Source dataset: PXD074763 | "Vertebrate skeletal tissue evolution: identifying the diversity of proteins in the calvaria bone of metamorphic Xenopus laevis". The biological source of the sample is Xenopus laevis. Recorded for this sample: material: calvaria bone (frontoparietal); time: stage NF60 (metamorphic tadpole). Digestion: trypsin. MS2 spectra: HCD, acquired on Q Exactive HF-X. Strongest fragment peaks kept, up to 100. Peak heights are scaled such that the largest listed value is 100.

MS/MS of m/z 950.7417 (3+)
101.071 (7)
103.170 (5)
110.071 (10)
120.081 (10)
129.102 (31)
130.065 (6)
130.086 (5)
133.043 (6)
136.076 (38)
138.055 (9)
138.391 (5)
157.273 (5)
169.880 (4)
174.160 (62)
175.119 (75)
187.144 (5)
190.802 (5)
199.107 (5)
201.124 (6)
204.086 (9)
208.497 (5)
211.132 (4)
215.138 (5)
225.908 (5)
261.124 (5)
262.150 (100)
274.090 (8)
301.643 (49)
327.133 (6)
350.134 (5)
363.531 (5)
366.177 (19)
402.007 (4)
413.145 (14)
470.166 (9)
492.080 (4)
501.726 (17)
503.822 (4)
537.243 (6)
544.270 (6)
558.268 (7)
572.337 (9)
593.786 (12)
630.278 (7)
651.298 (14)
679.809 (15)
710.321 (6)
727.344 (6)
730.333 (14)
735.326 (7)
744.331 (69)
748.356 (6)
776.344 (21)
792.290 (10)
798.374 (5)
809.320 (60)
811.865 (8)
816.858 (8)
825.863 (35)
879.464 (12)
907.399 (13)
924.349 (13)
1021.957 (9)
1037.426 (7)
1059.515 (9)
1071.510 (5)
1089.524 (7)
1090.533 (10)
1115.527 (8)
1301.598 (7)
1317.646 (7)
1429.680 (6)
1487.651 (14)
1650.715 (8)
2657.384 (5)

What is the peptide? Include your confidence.
1. DLHLC(+57.02)HPELADGEYYIDPNQGC(+47.98)SR | 90%

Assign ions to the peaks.
175.119: y1
262.150: y2
413.145: y3
470.166: y4
809.320: y7
924.349: y8
1037.426: y9
366.177: b3
776.344: b6
501.726: b8 2+
1115.527: b9
558.268: b9 2+
593.786: b10 2+
1301.598: b11
651.298: b11 2+
679.809: b12 2+
1487.651: b13
744.331: b13 2+
1650.715: b14
825.863: b14 2+
907.399: b15 2+
792.290: y7-NH3
735.326: b13-H2O 2+
816.858: b14-H2O 2+
201.124: a2
748.356: a6
327.133: internal YY
350.134: internal GEY
101.071: immonium Q
110.071: immonium H
133.043: immonium C(cam)
136.076: immonium Y

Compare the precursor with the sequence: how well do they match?
The error is +0.4 ppm relative to the theoretical m/z of 950.7413.

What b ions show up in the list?
b3, b6, b8, b9, b10, b11, b12, b13, b14 and b15.

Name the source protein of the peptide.
Collagen alpha-1(V) chain isoform X2 (col5a1.L, A0A8J1LHZ2), residues 1662 to 1685.

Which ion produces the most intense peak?
That's y2 at m/z 262.150, in other words the last 2 residues (SR), charge 1+.